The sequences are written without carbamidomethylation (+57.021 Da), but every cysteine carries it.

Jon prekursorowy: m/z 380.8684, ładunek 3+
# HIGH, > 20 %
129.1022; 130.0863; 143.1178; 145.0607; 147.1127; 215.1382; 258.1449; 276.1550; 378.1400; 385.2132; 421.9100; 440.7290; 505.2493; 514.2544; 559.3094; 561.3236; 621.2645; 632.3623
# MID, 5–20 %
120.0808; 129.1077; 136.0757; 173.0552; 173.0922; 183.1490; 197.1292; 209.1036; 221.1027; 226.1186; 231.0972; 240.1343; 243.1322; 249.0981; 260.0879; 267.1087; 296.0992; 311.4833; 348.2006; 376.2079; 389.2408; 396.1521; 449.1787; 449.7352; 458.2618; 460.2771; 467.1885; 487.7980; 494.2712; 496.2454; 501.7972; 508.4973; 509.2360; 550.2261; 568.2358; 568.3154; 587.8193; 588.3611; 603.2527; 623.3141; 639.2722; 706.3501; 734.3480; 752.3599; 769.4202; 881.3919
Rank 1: LEEHATALEK (high, 99%)
Mods: none
Theoretical neutral mass: 1139.5823 Da
Intensity explained: 62%
Cleavages seen: 9 of 9
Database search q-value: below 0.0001
Observed mass: 1139.583 Da
Order not fixed by the main ion series: none
Assigned peaks: y1 147.1127 | y2 276.1550 | y3 389.2408 | y4 460.2771 | y5 561.3236 | y6 632.3623 | y7 769.4202 | y7^2+ 385.2132 | y8^2+ 449.7352 | y9^2+ 514.2544 | b2 243.1322 | b4 509.2360 | b7 752.3599 | y1-18 129.1022 | y1-17 130.0863 | y2-18 258.1449 | y7-18^2+ 376.2079 | y8-18^2+ 440.7290 | y9-18^2+ 505.2493 | b7-18 734.3480 | a2 215.1382 | AT internal 173.0922 | HA internal 209.1036 | EH-18 internal 249.0981 | EH internal 267.1087 | EEH-18 internal 378.1400 | EEH internal 396.1521 | EEHA internal 467.1885

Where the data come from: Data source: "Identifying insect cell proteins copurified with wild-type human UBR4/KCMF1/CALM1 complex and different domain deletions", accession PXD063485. The origin of the sample is Trichoplusia ni. Protein cleavage by trypsin. The fragmentation method was HCD, and the measurements were made on Orbitrap Exploris 480.